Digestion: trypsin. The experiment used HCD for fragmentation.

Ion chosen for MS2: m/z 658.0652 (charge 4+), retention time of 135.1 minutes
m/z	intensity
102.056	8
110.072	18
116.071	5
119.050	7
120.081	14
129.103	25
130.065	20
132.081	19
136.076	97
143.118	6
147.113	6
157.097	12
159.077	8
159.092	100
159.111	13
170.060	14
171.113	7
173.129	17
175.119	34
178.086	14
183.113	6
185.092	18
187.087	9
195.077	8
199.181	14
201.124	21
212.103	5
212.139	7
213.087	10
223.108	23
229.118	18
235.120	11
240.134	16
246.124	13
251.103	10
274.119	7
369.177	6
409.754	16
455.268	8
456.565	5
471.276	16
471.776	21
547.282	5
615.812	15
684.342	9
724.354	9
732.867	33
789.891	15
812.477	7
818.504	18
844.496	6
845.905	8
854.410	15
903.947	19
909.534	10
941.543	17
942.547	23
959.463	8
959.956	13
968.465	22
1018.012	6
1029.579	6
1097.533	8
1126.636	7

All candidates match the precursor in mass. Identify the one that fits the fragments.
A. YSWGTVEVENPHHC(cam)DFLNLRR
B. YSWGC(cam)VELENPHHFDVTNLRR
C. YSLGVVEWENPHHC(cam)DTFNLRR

The answer is A, YSWGTVEVENPHHC(cam)DFLNLRR. Compare the matched b and y ions: 13 for A, 2 for B and 2 for C.

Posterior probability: 99%
Fragment ions: Imm-E = 102.056, Imm-H = 110.072, Imm-F = 120.081, Imm-Y = 136.076, int GT = 159.077, Imm-W = 159.092, int TV-CO = 173.129, y1 = 175.119, int TV-H2O = 183.113, int TV = 201.124, int NP = 212.103, a2 = 223.108, int VE = 229.118, int PH = 235.120, int SW-CO = 246.124, b2 = 251.103, int SW = 274.119, y6++ = 409.754, y10+++ = 456.565, y8++ = 547.282, y9++ = 615.812, y10++ = 684.342, y11-NH3++ = 724.354, y11++ = 732.867, y12++ = 789.891, y6 = 818.504, y13-NH3++ = 845.905, y13++ = 854.410, y14++ = 903.947, y15-H2O++ = 959.463, y15-NH3++ = 959.956, y15++ = 968.465